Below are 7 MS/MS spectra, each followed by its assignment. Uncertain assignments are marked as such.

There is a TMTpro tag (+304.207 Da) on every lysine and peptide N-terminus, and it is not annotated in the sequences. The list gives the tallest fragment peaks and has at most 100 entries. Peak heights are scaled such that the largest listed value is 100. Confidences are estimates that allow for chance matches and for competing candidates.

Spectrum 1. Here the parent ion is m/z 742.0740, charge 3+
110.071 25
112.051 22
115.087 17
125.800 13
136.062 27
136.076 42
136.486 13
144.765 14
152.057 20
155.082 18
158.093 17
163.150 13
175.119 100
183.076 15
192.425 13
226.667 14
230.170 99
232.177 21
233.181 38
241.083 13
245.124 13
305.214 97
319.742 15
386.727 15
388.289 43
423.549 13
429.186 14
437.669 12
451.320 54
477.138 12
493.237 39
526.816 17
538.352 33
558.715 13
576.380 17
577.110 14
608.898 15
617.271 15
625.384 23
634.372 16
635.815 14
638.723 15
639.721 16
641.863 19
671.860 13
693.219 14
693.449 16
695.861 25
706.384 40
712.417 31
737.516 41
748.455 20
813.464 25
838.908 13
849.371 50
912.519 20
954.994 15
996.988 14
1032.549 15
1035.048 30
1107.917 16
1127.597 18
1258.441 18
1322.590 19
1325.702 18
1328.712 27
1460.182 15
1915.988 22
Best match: KGEETEETSSSK
Posterior probability: 0.99
Other possibilities: none found
Modifications: only the fixed ones
Monoisotopic mass: 2223.2052 Da
Residues whose order the peaks leave open: G2-E4, T5-E6
Assigned peaks: y1 451.320; y2 538.352; y3 625.384; y4 712.417; y5 813.464; b1 737.516; b4^2 526.816; b6^2 641.863; b7^2 706.384; cleaved tag 305.214

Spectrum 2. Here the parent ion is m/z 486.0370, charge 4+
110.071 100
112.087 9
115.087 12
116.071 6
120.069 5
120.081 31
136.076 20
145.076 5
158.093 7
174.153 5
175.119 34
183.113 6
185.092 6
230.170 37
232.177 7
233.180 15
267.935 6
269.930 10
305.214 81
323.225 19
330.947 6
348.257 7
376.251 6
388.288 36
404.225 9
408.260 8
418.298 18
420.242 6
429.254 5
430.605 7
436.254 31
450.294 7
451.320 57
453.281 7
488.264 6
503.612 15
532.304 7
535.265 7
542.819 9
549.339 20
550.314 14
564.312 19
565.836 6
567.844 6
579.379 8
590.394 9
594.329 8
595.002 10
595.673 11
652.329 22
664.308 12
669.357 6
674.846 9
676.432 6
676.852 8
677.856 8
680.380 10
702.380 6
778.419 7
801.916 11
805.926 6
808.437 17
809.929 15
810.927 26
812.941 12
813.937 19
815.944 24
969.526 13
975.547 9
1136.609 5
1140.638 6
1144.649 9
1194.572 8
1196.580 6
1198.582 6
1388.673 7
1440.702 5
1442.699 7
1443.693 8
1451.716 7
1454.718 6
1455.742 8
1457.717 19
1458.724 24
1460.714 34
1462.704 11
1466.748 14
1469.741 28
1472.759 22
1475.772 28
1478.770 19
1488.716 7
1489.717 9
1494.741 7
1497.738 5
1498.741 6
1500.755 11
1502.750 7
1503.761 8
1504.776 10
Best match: MTDKCFRK
Posterior probability: 0.90
Other possibilities: none found
Modifications: only the fixed ones
Monoisotopic mass: 1940.1157 Da
Residues whose order the peaks leave open: T2-D3, F6-R7
Assigned peaks: y1 451.320; y4^2 429.254; y5^3 430.605; b1 436.254; b3 652.329; b4^2 542.819; b5^2 594.329; y2-NH3 590.394; a1 408.260; imm. R-NH3 112.087; imm. F 120.081; cleaved tag 305.214

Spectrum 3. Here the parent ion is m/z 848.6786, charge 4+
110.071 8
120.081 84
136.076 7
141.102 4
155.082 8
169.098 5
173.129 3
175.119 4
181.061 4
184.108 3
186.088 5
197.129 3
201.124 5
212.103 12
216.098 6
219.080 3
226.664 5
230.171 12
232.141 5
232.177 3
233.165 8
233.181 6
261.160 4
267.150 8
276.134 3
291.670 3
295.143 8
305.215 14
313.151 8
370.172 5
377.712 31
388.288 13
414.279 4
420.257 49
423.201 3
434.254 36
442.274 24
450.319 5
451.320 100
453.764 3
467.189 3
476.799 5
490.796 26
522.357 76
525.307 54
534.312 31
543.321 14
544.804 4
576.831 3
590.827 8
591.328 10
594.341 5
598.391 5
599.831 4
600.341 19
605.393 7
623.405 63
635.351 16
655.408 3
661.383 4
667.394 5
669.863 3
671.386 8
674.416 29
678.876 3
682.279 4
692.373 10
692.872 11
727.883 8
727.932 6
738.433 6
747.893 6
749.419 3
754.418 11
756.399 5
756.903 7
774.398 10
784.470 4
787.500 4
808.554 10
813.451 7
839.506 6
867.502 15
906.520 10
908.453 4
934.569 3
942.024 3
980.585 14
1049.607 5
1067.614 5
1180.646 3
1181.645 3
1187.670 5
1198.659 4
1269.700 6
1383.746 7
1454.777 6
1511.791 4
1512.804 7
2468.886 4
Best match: EEDPGHALEETPPSSGAAGSTTSTGKNR
Posterior probability: 0.60
Other possibilities: none found
Assigned peaks: y1 175.119; y7 1067.614; y7^2 534.312; y11 1383.746; y11^2 692.373; y12 1454.777; y12^2 727.883; y13 1511.791; y13^2 756.399; b1 434.254; y7-H2O 1049.607; y7-H2O^2 525.307; y13-NH3^2 747.893; imm. H 110.071; cleaved tag 305.215; y11^2 iso1 692.872; y13^2 iso1 756.903; y13 iso1 1512.804

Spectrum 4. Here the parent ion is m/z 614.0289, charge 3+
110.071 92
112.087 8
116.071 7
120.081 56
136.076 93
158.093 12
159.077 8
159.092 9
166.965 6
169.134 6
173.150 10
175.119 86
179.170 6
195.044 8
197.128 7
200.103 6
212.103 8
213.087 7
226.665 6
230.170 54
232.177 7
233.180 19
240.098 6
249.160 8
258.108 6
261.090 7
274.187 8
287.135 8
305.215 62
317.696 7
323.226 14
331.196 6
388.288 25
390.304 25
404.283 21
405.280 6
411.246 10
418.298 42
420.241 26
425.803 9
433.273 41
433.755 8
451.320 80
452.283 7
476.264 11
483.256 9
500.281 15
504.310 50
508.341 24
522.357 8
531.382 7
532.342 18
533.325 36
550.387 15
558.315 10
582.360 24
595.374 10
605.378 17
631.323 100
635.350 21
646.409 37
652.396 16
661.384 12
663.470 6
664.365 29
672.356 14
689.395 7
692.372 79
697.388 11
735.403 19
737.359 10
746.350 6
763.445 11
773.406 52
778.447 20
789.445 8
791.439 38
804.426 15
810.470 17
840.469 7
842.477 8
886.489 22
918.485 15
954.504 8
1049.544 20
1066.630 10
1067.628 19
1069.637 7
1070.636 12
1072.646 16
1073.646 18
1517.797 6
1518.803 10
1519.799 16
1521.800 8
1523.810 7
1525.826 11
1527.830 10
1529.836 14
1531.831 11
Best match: IKMIDMPVER
Posterior probability: 0.99
Other possibilities: none found
Modifications: only the fixed ones
Monoisotopic mass: 1839.0607 Da
Residues whose order the peaks leave open: M3-I4, P7-E9
Assigned peaks: y1 175.119; y4 500.281; y5 631.323; y6 746.350; b1 418.298; b2^2 425.803; b5^2 605.378; y1-NH3 158.093; y2-NH3 287.135; y4-NH3 483.256; a1 390.304; imm. R-NH3 112.087; cleaved tag 305.215

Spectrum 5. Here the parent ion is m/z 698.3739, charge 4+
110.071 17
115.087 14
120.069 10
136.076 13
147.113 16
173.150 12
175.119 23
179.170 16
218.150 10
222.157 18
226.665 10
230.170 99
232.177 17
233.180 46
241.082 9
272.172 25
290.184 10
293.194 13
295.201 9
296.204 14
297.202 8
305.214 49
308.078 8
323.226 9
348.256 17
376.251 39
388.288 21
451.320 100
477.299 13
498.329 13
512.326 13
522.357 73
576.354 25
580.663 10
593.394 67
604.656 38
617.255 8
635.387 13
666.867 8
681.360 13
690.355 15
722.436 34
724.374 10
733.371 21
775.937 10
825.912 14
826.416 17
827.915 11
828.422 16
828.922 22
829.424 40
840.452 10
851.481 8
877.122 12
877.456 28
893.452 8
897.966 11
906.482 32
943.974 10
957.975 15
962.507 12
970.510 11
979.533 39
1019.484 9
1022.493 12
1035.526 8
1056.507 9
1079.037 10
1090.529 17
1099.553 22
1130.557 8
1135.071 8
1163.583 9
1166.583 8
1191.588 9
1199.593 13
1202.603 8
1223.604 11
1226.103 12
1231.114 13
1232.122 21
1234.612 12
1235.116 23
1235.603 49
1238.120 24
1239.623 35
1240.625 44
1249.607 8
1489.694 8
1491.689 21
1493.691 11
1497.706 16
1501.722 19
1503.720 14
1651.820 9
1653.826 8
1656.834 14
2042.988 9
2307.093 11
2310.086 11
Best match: ATNKQMREEDQEEAAK
Posterior probability: 0.99
Other possibilities: none found
Modifications: only the fixed ones
Monoisotopic mass: 2789.4799 Da
Residues whose order the peaks leave open: N3-K4, M6-E8, E9-D10
Assigned peaks: y1 451.320; y2 522.357; y3 593.394; y3^2 297.202; y4 722.436; y5 851.481; y6 979.533; y8 1223.604; b1 376.251; b2 477.299; b4^2 512.326; b5^2 576.354; b10^2 906.482; b10^3 604.656; b11^2 970.510; b12^3 690.355; b13^2 1099.553; b13^3 733.371; b14^2 1135.071; y6-NH3 962.507; b8-NH3^2 775.937; b9-NH3^2 840.452; b10-NH3^2 897.966; a1 348.256; cleaved tag 305.214

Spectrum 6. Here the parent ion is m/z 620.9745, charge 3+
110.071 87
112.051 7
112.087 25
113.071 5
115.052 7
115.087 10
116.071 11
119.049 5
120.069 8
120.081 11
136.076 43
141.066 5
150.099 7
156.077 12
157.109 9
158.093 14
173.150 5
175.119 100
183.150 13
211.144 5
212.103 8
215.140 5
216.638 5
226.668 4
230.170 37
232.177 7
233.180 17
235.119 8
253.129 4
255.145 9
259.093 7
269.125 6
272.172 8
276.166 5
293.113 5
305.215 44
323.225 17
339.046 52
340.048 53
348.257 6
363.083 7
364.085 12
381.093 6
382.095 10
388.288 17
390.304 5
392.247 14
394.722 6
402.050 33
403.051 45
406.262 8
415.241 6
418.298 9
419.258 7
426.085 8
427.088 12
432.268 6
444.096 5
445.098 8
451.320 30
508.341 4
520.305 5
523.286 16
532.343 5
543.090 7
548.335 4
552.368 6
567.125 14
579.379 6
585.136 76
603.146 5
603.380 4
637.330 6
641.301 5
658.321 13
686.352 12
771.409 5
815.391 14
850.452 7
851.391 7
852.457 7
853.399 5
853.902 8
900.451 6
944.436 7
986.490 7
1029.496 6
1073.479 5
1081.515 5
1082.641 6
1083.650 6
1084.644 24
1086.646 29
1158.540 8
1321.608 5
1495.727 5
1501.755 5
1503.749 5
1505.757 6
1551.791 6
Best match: SMYEEEINETRR
Posterior probability: 0.99
Other possibilities: none found
Modifications: only the fixed ones
Monoisotopic mass: 1859.9008 Da
Residues whose order the peaks leave open: I7-E9, T10-R11
Assigned peaks: y1 175.119; y3 432.268; y3^2 216.638; y6^2 394.722; b1 392.247; b2 523.286; b3 686.352; b4 815.391; b5 944.436; b6 1073.479; y1-H2O 157.109; y1-NH3 158.093; y3-NH3 415.241; y5-NH3 658.321; y6-NH3 771.409; y7-NH3 900.451; y8-NH3 1029.496; y9-NH3 1158.540; y10-NH3 1321.608; imm. R-NH3 112.087; imm. Y 136.076; cleaved tag 305.215

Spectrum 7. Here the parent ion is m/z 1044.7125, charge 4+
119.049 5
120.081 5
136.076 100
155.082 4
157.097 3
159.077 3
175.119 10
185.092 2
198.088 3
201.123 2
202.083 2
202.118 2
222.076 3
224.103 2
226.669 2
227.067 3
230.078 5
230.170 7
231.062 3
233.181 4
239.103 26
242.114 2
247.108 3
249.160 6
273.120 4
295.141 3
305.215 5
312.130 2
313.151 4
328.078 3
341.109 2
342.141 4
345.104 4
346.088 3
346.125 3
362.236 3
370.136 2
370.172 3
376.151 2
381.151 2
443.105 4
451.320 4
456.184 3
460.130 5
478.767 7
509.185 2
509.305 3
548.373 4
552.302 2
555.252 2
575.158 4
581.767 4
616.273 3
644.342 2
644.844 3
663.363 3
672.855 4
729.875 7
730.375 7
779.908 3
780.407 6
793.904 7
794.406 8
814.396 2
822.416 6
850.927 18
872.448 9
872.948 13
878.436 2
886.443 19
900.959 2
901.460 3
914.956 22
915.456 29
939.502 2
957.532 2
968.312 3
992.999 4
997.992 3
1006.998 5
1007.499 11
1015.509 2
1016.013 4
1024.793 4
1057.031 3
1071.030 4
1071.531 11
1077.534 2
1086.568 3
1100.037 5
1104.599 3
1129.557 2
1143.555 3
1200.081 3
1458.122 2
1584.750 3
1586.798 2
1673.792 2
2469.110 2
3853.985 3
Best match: GFGSFRFPSGNQGGAGPSQGSGGGTGGSVYTEDNDDDLYG
Posterior probability: 0.90
Other possibilities: none found
Modifications: only the fixed ones
Monoisotopic mass: 4174.8337 Da
Residues whose order the peaks leave open: G3-R6, P8-S9, P17-S18, G20-G23, G24-L38, Y39-G40
Assigned peaks: y2 239.103; b1 362.236; b2 509.305; b6^2 478.767; b7^2 552.302; b9^2 644.342; b10^2 672.855; b11^2 729.875; b12 1586.798; b12^2 793.904; b13^2 822.416; b14^2 850.927; b15^2 886.443; b16^2 914.956; b18^2 1006.998; b19^2 1071.030; b23^2 1200.081; b6-NH3 939.502; b7-NH3 1086.568; b18-H2O^2 997.992; internal GP 155.082; internal PS-CO 157.097; internal GT 159.077; internal PS 185.092; internal GSG 202.083; internal PSG-H2O 224.103; internal DN 230.078; internal DD 231.062; internal PSG 242.114; internal SQG 273.120; internal PSQ-H2O 295.141; internal PSQ 313.151; internal DND 345.104; internal DDD 346.088; internal TED 346.125; internal GPSQ 370.172; internal DNDD 460.130; internal YTED 509.185; imm. F 120.081; imm. Y 136.076; cleaved tag 305.215; b9^2 iso1 644.844; b11^2 iso1 730.375; b12^2 iso1 794.406; b16^2 iso1 915.456; b18^2 iso1 1007.499

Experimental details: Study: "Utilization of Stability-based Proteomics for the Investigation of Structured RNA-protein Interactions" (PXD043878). The origin of the sample is Homo sapiens. Recorded for this sample: strain: LNCaP; material: nuclear lysate. The proteins were cleaved with trypsin. Fragmentation was carried out by HCD, with Orbitrap Exploris 480 as the instrument.